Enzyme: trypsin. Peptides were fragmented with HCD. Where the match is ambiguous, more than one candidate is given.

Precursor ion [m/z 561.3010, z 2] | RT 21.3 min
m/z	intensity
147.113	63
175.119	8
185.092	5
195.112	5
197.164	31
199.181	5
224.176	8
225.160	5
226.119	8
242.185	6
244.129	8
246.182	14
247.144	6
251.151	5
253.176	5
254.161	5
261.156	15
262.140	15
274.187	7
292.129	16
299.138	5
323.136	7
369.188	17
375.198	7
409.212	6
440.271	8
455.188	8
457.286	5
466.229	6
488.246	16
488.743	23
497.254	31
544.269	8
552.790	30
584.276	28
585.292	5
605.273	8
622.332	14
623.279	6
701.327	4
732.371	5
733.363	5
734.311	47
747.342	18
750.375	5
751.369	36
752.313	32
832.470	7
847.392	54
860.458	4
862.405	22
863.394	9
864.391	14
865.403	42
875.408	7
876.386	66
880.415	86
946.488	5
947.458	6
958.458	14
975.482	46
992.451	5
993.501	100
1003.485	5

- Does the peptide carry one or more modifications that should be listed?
  Modifications to report: none.

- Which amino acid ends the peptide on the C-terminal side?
  K, that is, lysine.

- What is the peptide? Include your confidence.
  KLEERGFDK
Match confidence: 0.99
Alternative assignments: none

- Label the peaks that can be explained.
  147.113 y1 | 224.176 b2-H2O | 225.160 b2-NH3 | 242.185 b2 | 244.129 y2-H2O | 262.140 y2 | 409.212 y3 | 466.229 y4 | 488.246 b8++ | 488.743 y8-NH3++ | 497.254 y8++ | 552.790 p-NH3++ | 622.332 y5 | 733.363 y6-H2O | 751.369 y6 | 832.470 a7 | 860.458 b7 | 862.405 y7-H2O | 863.394 y7-NH3 | 880.415 y7 | 958.458 b8-NH3 | 975.482 b8 | 993.501 y8

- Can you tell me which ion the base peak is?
  m/z 993.501 is y8: the last 8 residues (LEERGFDK), charge 1+.

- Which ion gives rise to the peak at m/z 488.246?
  Peak m/z 488.246 -> b8++: the first 8 residues (KLEERGFD), charge 2+.